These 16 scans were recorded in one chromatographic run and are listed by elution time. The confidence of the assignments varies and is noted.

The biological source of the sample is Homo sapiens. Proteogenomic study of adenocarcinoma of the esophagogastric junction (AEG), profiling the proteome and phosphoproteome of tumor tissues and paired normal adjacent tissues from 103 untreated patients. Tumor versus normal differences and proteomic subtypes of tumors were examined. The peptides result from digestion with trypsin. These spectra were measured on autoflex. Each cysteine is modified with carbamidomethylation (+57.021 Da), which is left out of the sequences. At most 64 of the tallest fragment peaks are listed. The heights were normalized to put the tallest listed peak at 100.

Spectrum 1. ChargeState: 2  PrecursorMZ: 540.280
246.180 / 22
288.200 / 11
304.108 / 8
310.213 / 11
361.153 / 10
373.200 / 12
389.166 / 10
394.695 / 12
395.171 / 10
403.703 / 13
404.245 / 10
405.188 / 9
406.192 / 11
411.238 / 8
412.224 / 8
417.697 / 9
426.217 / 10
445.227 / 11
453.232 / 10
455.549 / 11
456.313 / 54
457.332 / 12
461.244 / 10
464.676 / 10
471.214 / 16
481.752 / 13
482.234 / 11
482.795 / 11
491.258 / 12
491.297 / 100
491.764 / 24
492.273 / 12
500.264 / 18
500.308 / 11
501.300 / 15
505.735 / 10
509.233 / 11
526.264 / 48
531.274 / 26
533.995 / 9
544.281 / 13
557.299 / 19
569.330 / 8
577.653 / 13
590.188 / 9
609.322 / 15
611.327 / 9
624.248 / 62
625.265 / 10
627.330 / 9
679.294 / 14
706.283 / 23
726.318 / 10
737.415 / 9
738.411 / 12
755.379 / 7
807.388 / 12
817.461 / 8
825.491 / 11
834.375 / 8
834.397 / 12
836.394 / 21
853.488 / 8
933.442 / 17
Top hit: RGS[Phospho]KDPLVK (confidence 98%)
Bonds covered: 5 of 8
Precursor neutral mass: 1078.545 Da
Ion assignments: 246.18 (y2+); 456.31 (y4+); 509.23 (b4+); 624.25 (b5+); 361.15 (b6++); 834.40 (b7+); 417.70 (b7++); 933.44 (b8+); 825.49 (y8-H3PO4+); 453.23 (y8-H2O++); 526.26 (b5-H3PO4+); 491.30 (prec-H3PO4++); 531.27 (prec-H2O++); 310.21 (int(PLV))

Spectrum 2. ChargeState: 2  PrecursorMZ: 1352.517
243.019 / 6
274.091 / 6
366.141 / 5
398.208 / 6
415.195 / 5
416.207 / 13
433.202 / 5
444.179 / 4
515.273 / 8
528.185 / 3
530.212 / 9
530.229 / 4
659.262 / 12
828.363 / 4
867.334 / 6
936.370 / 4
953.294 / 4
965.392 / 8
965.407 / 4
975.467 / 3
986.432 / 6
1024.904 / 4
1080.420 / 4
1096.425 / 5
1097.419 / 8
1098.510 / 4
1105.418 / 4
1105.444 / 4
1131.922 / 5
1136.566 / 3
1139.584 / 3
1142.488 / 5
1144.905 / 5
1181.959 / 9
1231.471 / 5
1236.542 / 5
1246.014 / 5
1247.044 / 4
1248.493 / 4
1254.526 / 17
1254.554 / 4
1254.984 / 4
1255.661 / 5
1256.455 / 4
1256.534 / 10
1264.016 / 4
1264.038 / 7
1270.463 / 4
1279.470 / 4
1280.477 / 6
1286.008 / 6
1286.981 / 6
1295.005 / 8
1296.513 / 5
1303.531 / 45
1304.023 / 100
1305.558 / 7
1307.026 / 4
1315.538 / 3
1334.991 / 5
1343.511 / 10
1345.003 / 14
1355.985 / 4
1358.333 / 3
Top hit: REEDEPEERSGDET[Phospho]PGS[Phospho]EVPGDK (confidence 65%); else REEDEPEERS[Phospho]GDETPGS[Phospho]EVPGDK (confidence 25%)
Precursor neutral mass: 2703.019 Da
Ion assignments for the first candidate: 416.21 (y4+); 515.27 (y5+); 965.39 (y9+); 415.20 (b3+); 530.21 (b4+); 659.26 (b5+); 1144.91 (b19++); 1279.47 (b22++); 398.21 (y4-H2O+); 1096.43 (y20-H3PO4++); 867.33 (b7-H2O+); 1296.51 (b11-H2O+); 1270.46 (b22-H2O++); 1303.53 (prec-H3PO4++); 1343.51 (prec-H2O++); 1304.02 (prec-H3PO4++ isotope)

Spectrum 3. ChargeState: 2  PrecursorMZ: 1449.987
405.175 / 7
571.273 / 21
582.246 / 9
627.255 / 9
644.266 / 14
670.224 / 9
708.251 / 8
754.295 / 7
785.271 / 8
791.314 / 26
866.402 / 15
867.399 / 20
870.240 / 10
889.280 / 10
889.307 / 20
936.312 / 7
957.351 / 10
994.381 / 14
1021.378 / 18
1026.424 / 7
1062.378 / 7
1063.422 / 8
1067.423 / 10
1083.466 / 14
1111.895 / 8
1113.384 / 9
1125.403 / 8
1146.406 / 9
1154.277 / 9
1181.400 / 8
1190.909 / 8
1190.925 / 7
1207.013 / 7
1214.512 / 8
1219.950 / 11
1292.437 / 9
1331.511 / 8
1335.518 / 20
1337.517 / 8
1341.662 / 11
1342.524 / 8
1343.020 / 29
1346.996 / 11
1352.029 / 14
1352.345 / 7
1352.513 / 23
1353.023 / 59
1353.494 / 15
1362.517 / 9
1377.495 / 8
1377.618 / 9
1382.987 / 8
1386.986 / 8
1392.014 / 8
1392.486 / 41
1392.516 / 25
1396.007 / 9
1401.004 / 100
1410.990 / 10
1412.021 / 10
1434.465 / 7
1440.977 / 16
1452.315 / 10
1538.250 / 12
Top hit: AFGESST[Phospho]ES[Phospho]DEEEEEGCGHTHCVR (confidence 45%); else AFGES[Phospho]STES[Phospho]DEEEEEGCGHTHCVR (confidence 20%); else AFGESS[Phospho]TES[Phospho]DEEEEEGCGHTHCVR (confidence 20%)
Precursor neutral mass: 2897.959 Da
Ion assignments for the first candidate: 571.27 (y4+); 866.40 (y7+); 1026.42 (y8+); 1083.47 (y9+); 405.18 (b4+); 889.31 (b8+); 1021.38 (y17-H3PO4++); 1111.90 (y18-H3PO4++); 791.31 (b8-H3PO4+); 1401.00 (prec-H3PO4++); 1440.98 (prec-H2O++)

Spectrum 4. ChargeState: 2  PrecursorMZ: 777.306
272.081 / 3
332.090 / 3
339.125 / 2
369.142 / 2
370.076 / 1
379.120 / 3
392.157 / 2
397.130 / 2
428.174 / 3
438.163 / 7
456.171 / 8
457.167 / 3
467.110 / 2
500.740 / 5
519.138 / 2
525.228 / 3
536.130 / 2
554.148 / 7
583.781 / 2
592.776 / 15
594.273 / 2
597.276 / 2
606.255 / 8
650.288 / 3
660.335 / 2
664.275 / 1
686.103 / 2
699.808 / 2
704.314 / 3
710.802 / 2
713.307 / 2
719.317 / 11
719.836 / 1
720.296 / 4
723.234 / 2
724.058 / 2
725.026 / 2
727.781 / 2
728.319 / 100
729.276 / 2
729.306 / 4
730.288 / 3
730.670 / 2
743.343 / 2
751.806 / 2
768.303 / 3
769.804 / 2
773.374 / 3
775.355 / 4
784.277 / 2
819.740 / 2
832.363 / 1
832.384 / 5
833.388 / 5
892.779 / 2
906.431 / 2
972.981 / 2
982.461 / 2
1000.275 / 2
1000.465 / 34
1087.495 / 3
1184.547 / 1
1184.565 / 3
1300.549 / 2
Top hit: SS[Phospho]DPSPAGDNEIER (confidence 60%); else S[Phospho]SDPSPAGDNEIER (confidence 35%)
Precursor neutral mass: 1552.597 Da
Ion assignments for the first candidate: 660.34 (y5+); 775.36 (y6+); 832.38 (y7+); 1000.47 (y9+); 500.74 (y9++); 1087.50 (y10+); 1184.55 (y11+); 592.78 (y11++); 650.29 (y12++); 467.11 (b4+); 554.15 (b5+); 982.46 (y9-H2O+); 583.78 (y11-H2O++); 369.14 (b4-H3PO4+); 456.17 (b5-H3PO4+); 536.13 (b5-H2O+); 728.32 (prec-H3PO4++); 768.30 (prec-H2O++); 525.23 (int(PSPAGD))

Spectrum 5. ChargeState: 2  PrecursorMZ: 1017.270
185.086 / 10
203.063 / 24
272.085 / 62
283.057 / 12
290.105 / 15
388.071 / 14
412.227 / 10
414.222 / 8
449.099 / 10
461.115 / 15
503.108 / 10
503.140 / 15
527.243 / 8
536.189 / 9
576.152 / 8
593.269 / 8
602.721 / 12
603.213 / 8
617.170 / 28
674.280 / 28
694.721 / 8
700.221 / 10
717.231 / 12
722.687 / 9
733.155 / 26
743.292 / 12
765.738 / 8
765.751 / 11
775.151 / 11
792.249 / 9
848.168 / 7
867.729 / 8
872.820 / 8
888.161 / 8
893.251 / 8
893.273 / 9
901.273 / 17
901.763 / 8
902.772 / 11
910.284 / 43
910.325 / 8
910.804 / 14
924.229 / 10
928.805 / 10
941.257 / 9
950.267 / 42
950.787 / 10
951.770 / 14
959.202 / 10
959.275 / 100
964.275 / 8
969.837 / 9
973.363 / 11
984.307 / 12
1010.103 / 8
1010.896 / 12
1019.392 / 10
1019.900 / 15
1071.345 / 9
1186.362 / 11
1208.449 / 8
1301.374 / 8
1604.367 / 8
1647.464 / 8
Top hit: SPLNDM[Oxidation]S[Phospho]DDDDDDDSS[Phospho]D (confidence 90%); else SPLNDM[Oxidation]S[Phospho]DDDDDDDS[Phospho]SD (confidence 5%)
Bonds covered: 8 of 16
Precursor neutral mass: 2032.525 Da
Ion assignments for the first candidate: 388.07 (y3+); 503.11 (y4+); 733.16 (y6+); 848.17 (y7+); 412.23 (b4+); 527.24 (b5+); 674.28 (b6+); 1071.35 (b9+); 1186.36 (b10+); 1301.37 (b11+); 203.06 (y2-H3PO4+); 743.29 (b7-H3PO4+); 973.36 (b9-H3PO4+)

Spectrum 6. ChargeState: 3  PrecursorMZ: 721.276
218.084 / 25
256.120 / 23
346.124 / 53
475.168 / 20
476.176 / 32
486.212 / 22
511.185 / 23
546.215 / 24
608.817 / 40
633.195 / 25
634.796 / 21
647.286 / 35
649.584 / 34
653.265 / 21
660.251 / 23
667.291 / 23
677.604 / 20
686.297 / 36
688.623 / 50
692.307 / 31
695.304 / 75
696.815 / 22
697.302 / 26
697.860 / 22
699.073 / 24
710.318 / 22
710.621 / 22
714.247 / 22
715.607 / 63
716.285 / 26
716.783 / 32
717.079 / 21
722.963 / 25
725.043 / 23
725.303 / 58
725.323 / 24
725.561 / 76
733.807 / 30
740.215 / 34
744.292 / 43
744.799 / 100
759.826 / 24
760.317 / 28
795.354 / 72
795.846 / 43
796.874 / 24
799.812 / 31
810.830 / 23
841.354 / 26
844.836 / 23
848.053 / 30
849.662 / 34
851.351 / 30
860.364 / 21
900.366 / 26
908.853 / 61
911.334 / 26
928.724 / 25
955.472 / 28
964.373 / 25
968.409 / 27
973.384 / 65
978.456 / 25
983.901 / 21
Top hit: TDEEAEGPYSDNEM[Oxidation]LT[Phospho]HK (confidence 65%); else TDEEAEGPYS[Phospho]DNEM[Oxidation]LTHK (confidence 25%)
Precursor neutral mass: 2160.806 Da
Ion assignments for the first candidate: 725.30 (y5+); 968.41 (y7+); 744.29 (y12++); 908.85 (y15++); 973.38 (y16++); 346.12 (b3+); 475.17 (b4+); 695.30 (y12-H3PO4++); 759.83 (y13-H3PO4++); 799.81 (y13-H2O++); 795.35 (y14-H3PO4++); 964.37 (y16-H2O++); 714.25 (b7-H2O+); 688.62 (prec-H3PO4+++); 715.61 (prec-NH3+++)

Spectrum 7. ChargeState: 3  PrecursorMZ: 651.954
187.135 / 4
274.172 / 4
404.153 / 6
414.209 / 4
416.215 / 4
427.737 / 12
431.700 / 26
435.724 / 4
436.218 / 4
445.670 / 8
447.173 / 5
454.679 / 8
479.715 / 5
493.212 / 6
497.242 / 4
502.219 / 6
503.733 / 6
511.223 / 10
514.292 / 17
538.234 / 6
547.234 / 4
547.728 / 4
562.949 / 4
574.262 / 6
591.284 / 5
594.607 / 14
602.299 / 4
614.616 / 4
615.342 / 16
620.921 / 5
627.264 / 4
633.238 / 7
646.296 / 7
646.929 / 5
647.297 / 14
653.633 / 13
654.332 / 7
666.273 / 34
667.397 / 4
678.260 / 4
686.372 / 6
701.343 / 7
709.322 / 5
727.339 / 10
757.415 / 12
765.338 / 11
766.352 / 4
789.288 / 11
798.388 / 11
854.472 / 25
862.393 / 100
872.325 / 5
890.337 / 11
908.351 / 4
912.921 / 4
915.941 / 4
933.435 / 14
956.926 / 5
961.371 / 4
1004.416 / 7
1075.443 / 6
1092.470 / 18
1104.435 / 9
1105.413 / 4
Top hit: EERS[Phospho]PQTLAPVGEDAM[Oxidation]K (confidence 85%); else EERSPQT[Phospho]LAPVGEDAM[Oxidation]K (confidence 5%)
Bonds covered: 7 of 16
Precursor neutral mass: 1952.840 Da
Ion assignments for the first candidate: 666.27 (y6+); 765.34 (y7+); 862.39 (y8+); 431.70 (y8++); 933.44 (y9+); 912.92 (y16++); 404.15 (b6++); 908.35 (b7+); 454.68 (b7++); 511.22 (b8++); 1092.47 (b9+); 416.22 (y4-CH4SO+); 701.34 (y7-CH4SO+); 709.32 (b6-H3PO4+); 789.29 (b6-H2O+); 890.34 (b7-H2O+); 445.67 (b7-H2O++); 1004.42 (b8-NH3+); 502.22 (b8-H2O++); 1075.44 (b9-NH3+); 538.23 (b9-NH3++); 646.30 (prec-NH3+++)

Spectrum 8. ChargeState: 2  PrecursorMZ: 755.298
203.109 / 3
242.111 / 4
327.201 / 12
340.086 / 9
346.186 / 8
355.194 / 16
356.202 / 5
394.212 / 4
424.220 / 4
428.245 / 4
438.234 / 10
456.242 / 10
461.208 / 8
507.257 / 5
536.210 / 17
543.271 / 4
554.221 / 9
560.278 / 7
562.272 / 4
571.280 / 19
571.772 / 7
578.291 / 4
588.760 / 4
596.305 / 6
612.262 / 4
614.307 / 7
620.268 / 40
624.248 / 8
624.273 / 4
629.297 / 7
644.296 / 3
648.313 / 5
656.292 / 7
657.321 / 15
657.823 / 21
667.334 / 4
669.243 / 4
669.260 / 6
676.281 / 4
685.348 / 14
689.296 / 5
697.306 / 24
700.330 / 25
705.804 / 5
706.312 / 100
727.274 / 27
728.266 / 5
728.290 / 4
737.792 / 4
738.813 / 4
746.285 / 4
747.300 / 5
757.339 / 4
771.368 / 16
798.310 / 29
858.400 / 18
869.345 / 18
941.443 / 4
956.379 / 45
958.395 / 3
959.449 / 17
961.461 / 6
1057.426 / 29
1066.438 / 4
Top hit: TAS[Phospho]LTSAAS[Phospho]VDGNR (confidence 85%); else T[Phospho]ASLTSAAS[Phospho]VDGNR (confidence 15%)
Bonds covered: 10 of 13
Precursor neutral mass: 1508.581 Da
Ion assignments for the first candidate: 346.19 (y3+); 461.21 (y4+); 560.28 (y5+); 727.27 (y6+); 798.31 (y7+); 869.35 (y8+); 956.38 (y9+); 1057.43 (y10+); 669.26 (y12++); 340.09 (b3+); 554.22 (b5+); 629.30 (y6-H3PO4+); 700.33 (y7-H3PO4+); 771.37 (y8-H3PO4+); 858.40 (y9-H3PO4+); 959.45 (y10-H3PO4+); 620.27 (y12-H3PO4++); 242.11 (b3-H3PO4+); 355.19 (b4-H3PO4+); 456.24 (b5-H3PO4+); 536.21 (b5-H2O+); 543.27 (b6-H3PO4+); 614.31 (b7-H3PO4+); 685.35 (b8-H3PO4+); 1066.44 (b11-H3PO4+); 706.31 (prec-H3PO4++); 746.29 (prec-H2O++)

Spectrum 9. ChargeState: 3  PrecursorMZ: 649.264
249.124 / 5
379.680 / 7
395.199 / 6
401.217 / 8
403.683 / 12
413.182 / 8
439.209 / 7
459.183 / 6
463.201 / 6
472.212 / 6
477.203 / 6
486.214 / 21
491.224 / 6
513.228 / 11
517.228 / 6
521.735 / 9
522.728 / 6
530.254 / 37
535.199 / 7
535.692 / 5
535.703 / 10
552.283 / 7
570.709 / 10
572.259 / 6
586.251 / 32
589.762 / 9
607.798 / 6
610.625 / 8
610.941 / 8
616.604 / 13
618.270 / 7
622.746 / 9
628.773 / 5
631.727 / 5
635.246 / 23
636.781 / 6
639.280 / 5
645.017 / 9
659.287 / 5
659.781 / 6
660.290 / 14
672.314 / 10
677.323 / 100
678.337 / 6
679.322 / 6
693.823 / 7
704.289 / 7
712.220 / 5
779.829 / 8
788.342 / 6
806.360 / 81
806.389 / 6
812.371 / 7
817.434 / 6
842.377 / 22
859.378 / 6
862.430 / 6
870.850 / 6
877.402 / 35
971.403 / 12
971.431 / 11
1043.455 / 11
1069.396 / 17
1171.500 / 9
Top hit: VSHQGYS[Phospho]TEAEFEEPR (confidence 70%); else VS[Phospho]HQGYSTEAEFEEPR (confidence 10%); else VSHQGYST[Phospho]EAEFEEPR (confidence 5%)
Precursor neutral mass: 1944.770 Da
Ion assignments for the first candidate: 401.22 (y3+); 530.25 (y4+); 677.32 (y5+); 806.36 (y6+); 403.68 (y6++); 877.40 (y7+); 439.21 (y7++); 672.31 (b6+); 1069.40 (b9+); 535.20 (b9++); 635.25 (b11++); 513.23 (y4-NH3+); 660.29 (y5-NH3+); 788.34 (y6-H2O+); 859.38 (y7-H2O+); 842.38 (b8-H3PO4+); 971.43 (b9-H3PO4+); 486.21 (b9-H3PO4++); 521.74 (b10-H3PO4++); 1171.50 (b11-H3PO4+); 586.25 (b11-H3PO4++); 659.78 (b12-H3PO4++); 616.60 (prec-H3PO4+++)

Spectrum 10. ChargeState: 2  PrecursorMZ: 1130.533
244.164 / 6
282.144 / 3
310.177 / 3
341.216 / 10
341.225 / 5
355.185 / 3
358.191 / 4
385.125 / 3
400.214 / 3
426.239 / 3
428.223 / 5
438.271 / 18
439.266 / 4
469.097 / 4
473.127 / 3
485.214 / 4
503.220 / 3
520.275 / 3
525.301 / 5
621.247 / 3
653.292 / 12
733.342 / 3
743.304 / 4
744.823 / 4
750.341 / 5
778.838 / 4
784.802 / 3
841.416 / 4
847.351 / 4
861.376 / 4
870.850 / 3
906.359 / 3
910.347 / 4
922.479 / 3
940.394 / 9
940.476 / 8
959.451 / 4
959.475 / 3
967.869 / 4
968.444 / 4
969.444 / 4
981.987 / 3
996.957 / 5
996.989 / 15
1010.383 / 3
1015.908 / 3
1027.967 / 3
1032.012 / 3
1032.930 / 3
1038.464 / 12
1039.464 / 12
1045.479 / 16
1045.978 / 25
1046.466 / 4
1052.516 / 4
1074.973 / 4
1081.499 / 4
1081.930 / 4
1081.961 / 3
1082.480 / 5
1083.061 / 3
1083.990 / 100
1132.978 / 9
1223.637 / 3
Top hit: VAPGPSSGSTPGQVPGSSALSS[Phospho]PR (confidence 70%); else VAPGPSSGSTPGQVPGSSALS[Phospho]SPR (confidence 15%)
Precursor neutral mass: 2259.051 Da
Ion assignments for the first candidate: 1038.46 (y10+); 968.44 (y20++); 996.96 (y21++); 1045.48 (y22++); 841.42 (b10+); 428.22 (y4-H3PO4+); 940.48 (y10-H3PO4+); 653.29 (y13-NH3++); 959.45 (y20-H2O++); 1032.01 (y23-H3PO4++); 1039.46 (y10+ isotope); 1045.98 (y22++ isotope)

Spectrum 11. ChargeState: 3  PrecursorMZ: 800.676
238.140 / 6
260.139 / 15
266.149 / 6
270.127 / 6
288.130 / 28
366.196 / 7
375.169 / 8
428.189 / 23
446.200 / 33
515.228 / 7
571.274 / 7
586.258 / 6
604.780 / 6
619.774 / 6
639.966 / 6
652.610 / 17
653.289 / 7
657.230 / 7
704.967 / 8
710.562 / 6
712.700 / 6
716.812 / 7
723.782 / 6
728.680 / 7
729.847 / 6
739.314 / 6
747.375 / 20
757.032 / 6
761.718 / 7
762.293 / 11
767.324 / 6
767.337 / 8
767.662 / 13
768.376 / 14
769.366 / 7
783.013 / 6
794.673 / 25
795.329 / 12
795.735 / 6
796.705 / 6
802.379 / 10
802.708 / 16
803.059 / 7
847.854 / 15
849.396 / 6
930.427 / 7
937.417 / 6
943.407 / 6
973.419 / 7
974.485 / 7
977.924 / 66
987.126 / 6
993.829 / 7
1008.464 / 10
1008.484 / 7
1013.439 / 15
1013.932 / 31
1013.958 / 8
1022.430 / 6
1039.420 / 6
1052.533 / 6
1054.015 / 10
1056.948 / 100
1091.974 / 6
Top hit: TWSAPYDGERPS[Phospho]PEPSPFGSR (confidence 55%); else TWSAPY[Phospho]DGERPSPEPSPFGSR (confidence 30%)
Precursor neutral mass: 2399.006 Da
Ion assignments for the first candidate: 747.38 (y7+); 847.85 (y15++); 977.92 (y17++); 1013.44 (y18++); 1056.95 (y19++); 704.97 (y19+++); 288.13 (b2+); 375.17 (b3+); 446.20 (b4+); 270.13 (b2-H2O+); 428.19 (b4-H2O+); 260.14 (a2+); 794.67 (prec-H2O+++); 1013.93 (y18++ isotope)

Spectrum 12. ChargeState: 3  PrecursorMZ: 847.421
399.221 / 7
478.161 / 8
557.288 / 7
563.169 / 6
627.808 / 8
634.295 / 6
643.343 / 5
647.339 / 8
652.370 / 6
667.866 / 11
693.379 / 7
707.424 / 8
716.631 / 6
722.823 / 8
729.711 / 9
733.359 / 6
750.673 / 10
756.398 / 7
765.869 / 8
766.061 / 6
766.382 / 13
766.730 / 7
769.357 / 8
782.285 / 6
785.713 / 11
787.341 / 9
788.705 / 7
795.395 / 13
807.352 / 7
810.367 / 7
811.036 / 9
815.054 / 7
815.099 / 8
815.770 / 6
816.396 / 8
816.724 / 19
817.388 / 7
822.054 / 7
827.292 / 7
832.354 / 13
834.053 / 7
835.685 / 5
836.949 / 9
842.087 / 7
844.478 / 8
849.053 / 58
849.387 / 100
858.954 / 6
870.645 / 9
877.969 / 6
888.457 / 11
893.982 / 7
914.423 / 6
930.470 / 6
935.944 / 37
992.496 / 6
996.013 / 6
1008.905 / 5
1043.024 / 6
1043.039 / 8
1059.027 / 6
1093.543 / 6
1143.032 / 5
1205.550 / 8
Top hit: TGSPLTIGPGASS[Phospho]PARPATPLVPCR (confidence 40%); else TGSPLTIGPGAS[Phospho]SPARPATPLVPCR (confidence 10%); else TGSPLTIGPGASSPARPAT[Phospho]PLVPCR (confidence 5%)
Precursor neutral mass: 2539.241 Da
Ion assignments for the first candidate: 667.87 (y12++); 935.94 (y18++); 992.50 (y19++); 1043.02 (y20++); 557.29 (b6+); 765.87 (b16++); 652.37 (b7-H2O+)

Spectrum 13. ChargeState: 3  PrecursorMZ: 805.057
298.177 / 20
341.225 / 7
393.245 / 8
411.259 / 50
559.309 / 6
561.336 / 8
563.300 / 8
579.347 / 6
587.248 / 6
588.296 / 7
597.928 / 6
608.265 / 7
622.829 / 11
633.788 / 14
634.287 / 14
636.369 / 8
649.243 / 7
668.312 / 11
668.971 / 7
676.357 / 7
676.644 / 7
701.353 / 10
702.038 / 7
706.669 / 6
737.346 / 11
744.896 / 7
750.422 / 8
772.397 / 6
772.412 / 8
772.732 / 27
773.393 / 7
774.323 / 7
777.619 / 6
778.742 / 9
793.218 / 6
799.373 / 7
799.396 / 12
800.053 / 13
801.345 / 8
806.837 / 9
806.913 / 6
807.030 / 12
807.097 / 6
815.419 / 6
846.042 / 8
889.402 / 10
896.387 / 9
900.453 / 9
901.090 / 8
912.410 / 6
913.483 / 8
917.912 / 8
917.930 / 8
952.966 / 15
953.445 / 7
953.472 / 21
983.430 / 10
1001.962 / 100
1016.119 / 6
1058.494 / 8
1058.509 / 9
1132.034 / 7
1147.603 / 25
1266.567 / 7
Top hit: TPVLPAGPPTTDPWALNS[Phospho]PHHK (confidence 90%)
Bonds covered: 8 of 21
Precursor neutral mass: 2412.149 Da
Ion assignments: 912.41 (y7+); 983.43 (y8+); 1266.57 (y10+); 633.79 (y10++); 889.40 (y15++); 917.91 (y16++); 953.45 (y17++); 1001.96 (y18++); 1058.51 (y19++); 298.18 (b3+); 411.26 (b4+); 579.35 (b6+); 636.37 (b7+); 1147.60 (b12+); 701.35 (y6-H3PO4+); 952.97 (y18-H3PO4++); 393.25 (b4-H2O+); 561.34 (b6-H2O+); 772.40 (prec-H3PO4+++); 799.40 (prec-NH3+++); 634.29 (y10++ isotope); 953.47 (y18-H3PO4++ isotope)

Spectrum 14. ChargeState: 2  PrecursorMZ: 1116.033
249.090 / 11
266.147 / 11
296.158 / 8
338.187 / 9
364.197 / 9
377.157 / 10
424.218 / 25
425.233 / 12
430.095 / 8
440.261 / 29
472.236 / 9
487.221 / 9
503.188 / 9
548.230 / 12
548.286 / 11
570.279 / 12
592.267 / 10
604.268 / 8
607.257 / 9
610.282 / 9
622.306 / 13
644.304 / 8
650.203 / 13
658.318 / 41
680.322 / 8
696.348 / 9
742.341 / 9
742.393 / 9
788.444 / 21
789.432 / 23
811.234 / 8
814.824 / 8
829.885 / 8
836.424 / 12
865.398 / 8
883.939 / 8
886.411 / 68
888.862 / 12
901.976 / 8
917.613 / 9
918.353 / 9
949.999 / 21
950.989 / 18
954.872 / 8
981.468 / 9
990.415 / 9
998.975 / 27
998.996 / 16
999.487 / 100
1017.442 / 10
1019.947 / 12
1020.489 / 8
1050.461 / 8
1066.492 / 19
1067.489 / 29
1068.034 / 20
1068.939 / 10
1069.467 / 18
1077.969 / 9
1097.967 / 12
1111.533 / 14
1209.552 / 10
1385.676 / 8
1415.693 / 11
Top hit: SFPPTQPSQEFVPPAT[Phospho]PPAR (confidence 60%)
Precursor neutral mass: 2230.051 Da
Ion assignments: 440.26 (y4+); 886.41 (y8+); 998.98 (y18++); 658.32 (b6+); 788.44 (y8-H3PO4+); 622.31 (y11-H2O++); 950.00 (y18-H3PO4++); 424.22 (int(PPTQ))

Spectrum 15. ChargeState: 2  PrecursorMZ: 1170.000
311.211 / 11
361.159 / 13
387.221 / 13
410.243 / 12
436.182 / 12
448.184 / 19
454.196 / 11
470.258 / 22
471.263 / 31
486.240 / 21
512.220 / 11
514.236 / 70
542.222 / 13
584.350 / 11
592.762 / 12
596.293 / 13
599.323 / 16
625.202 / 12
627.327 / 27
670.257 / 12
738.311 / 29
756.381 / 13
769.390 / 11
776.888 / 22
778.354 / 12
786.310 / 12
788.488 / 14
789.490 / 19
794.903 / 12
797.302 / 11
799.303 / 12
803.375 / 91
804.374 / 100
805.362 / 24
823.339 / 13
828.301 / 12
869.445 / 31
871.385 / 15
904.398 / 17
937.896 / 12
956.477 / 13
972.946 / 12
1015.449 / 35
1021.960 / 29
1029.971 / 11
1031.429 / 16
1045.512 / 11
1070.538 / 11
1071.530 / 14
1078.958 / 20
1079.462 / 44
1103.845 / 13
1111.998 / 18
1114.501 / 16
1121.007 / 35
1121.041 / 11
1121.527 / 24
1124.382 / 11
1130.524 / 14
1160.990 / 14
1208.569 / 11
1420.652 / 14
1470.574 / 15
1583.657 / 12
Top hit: [Gln->pyro-Glu]-QAPPHIELSNSS[Phospho]PDPMAEAER (confidence 75%); else [Gln->pyro-Glu]-QAPPHIELSNS[Phospho]SPDPMAEAER (confidence 25%)
Precursor neutral mass: 2337.985 Da
Ion assignments for the first candidate: 803.38 (y7+); 1015.45 (y9+); 1470.57 (y13+); 1583.66 (y14+); 1078.96 (y19++); 1114.50 (y20++); 514.24 (b5+); 627.33 (b6+); 756.38 (b7+); 869.45 (b8+); 956.48 (b9+); 1070.54 (b10+); 904.40 (y16-H2O++); 1029.97 (y19-H3PO4++); 1121.01 (prec-H3PO4++); 1160.99 (prec-H2O++); 512.22 (int(PDPMA)); 1079.46 (y19++ isotope)

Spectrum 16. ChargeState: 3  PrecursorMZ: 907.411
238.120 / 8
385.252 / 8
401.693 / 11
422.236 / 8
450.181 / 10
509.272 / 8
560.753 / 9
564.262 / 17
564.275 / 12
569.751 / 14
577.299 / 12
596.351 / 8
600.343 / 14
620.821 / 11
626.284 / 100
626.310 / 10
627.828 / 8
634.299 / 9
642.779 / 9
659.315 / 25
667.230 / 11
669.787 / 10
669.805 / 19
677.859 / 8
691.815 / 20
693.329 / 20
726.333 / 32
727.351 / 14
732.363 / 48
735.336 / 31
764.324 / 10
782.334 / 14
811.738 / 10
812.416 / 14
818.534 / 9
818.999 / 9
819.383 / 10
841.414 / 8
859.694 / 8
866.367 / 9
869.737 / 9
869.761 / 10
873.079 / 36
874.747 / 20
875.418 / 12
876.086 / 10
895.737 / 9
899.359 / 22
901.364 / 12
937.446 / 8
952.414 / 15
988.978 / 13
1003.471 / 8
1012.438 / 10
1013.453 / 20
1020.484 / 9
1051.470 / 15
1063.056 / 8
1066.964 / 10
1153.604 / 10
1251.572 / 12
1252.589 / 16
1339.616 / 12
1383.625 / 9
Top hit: KS[Phospho]SVDLNQVSMLSPAALS[Phospho]PASSSQR (confidence 40%); else KSS[Phospho]VDLNQVSMLSPAALS[Phospho]PASSSQR (confidence 40%); else KSSVDLNQVS[Phospho]MLSPAALS[Phospho]PASSSQR (confidence 5%)
Precursor neutral mass: 2719.211 Da
Ion assignments for the first candidate: 564.28 (y5+); 732.36 (y7+); 899.36 (y8+); 450.18 (y8++); 1012.44 (y9+); 1251.57 (y12+); 626.28 (y12++); 669.81 (y13++); 952.41 (b8+); 1051.47 (b9+); 569.75 (b10++); 691.82 (b12++); 735.34 (b13++); 819.38 (b15++); 1153.60 (y12-H3PO4+); 577.30 (y12-H3PO4++); 620.82 (y13-H3PO4++); 560.75 (b10-H2O++); 726.33 (b13-H2O++); 874.75 (prec-H3PO4+++)